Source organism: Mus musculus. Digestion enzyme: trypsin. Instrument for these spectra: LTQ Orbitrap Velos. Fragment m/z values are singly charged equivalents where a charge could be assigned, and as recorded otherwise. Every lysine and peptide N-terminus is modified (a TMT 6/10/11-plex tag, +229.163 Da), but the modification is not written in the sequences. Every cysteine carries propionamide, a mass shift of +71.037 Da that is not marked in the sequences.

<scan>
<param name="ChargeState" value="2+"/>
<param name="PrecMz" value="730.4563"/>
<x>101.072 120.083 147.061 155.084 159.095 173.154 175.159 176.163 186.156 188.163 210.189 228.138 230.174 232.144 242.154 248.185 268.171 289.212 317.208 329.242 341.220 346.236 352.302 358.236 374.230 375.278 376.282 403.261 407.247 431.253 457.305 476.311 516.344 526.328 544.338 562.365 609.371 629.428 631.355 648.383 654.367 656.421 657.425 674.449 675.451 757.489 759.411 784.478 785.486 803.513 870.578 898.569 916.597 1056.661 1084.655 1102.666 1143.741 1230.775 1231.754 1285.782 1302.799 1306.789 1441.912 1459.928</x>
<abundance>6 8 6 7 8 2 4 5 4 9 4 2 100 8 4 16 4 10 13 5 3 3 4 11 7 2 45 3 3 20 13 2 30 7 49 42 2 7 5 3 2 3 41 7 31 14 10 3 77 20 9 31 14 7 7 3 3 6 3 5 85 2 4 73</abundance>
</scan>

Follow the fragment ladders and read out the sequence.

The precursor has m/z 730.4563 and charge 2+, which gives a neutral mass of 1458.898 Da.

y series (read from the C-terminus; start 19.018, water plus a proton):
y1 376.282: +357.264 = K(+229.16)
y2 562.365: +186.083 = W
y3 675.451: +113.086 = L/I
y4 803.513: +128.062 = Q
y5 916.597: +113.084 = L/I
Beyond the last y ion, up to the whole peptide (MH+): 543.31 = a gap that could be Q + W, after taking off the terminal +229.16

The b-ion series, read from the N-terminus, with a start of 1.007 (one proton):
b1 317.208: +316.201 = S with the terminal +229.16
b2 374.230: +57.022 = G
b3 431.253: +57.023 = G
b4 544.338: +113.085 = L/I
b5 657.425: +113.087 = L/I
b6 785.486: +128.061 = Q
b7 898.569: +113.083 = L/I
b8 1084.655: +186.086 = W
What remains between the final b ion and the whole peptide (MH+, less water)? 357.24 = K(+229.16)

This spectrum was matched to SGGLLQLWK, which has a computed mass of 1458.896 Da. The mass differences alone cannot distinguish L from I.

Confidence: near certain, 99%
Interpreted peaks: 101.072 immonium Q, 159.095 immonium W, 228.138 GGL internal, 230.174 cleaved tag, 242.154 LQ internal, 289.212 a(1), 317.208 b(1), 346.236 a(2), 374.230 b(2), 376.282 y(1), 403.261 a(3), 431.253 b(3), 516.344 a(4), 526.328 b(4)-H2O, 544.338 b(4), 562.365 y(2), 629.428 a(5), 657.425 b(5), 675.451 y(3), 757.489 a(6), 785.486 b(6), 803.513 y(4), 870.578 a(7), 898.569 b(7), 916.597 y(5), 1056.661 a(8), 1084.655 b(8), 1459.928 prec